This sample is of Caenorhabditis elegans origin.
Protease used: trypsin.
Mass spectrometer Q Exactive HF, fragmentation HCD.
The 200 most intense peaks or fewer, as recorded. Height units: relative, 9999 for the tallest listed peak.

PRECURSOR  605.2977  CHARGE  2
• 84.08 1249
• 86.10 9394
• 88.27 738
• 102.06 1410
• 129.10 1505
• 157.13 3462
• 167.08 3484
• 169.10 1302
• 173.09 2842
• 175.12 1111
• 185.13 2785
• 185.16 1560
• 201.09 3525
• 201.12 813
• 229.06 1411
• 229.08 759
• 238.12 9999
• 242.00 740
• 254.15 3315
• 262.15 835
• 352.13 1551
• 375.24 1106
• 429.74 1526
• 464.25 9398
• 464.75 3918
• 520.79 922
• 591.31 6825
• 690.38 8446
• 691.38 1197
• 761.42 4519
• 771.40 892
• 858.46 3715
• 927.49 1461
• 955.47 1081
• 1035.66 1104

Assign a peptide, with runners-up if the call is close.
AIS[+79.9663]PAVSEISR
Estimated probability: 0.99

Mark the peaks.
86.10 immonium L/I, 102.06 immonium E, 157.13 a2, 169.10 internal PA, 175.12 y1, 185.13 b2, 201.12 internal IS, 254.15 b3-H3PO4, 262.15 y2, 352.13 b3, 375.24 y3, 429.74 y8²⁺, 464.25 y9-H3PO4²⁺, 464.75 y9-H3PO4²⁺ 13C, 520.79 y10-H3PO4²⁺, 591.31 y5, 690.38 y6, 691.38 y6 13C, 761.42 y7, 858.46 y8, 927.49 y9-H3PO4

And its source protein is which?
ATPase morc-1 (morc-1, Q23243), residues 653 to 663.

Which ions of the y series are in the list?
y1, y2, y3, y5, y6, y7 and y8.